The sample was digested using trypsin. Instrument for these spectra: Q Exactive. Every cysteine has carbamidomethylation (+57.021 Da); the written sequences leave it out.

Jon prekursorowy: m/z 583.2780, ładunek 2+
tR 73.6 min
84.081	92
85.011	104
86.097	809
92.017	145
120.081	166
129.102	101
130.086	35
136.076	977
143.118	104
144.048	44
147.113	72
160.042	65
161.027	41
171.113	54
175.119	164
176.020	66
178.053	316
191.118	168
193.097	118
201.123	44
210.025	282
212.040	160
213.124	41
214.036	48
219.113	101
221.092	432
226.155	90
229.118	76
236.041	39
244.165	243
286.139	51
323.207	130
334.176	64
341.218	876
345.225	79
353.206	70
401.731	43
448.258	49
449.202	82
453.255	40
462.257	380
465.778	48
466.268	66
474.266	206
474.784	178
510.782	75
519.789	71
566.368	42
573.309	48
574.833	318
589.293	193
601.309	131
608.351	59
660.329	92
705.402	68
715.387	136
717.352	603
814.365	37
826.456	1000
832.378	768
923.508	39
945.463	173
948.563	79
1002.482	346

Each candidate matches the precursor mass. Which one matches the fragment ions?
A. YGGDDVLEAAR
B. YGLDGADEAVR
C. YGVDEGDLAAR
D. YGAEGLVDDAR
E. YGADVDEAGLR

Answer: B

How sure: almost certain
What each peak is:
136.076: imm. Y
86.097: imm. L/I
832.378: y8
717.352: y7
221.092: b2
1002.482: y10
474.266: y4
589.293: y5
945.463: y9
175.119: y1
193.097: a2
143.118: int GL-CO
660.329: y6
449.202: b4
345.225: y3
229.118: int LD
334.176: b3
171.113: int GL
286.139: int GLD
201.123: int LD-CO
814.365: y8-H2O
Probable second peptide in the scan: FAPREPKPPK, 2+, precursor 583.84. Ions: y1 147.113, b2 219.113, y2 244.165, y3 341.218, y5 566.368, b5 601.309, b7 826.456, b8 923.508, y8 948.563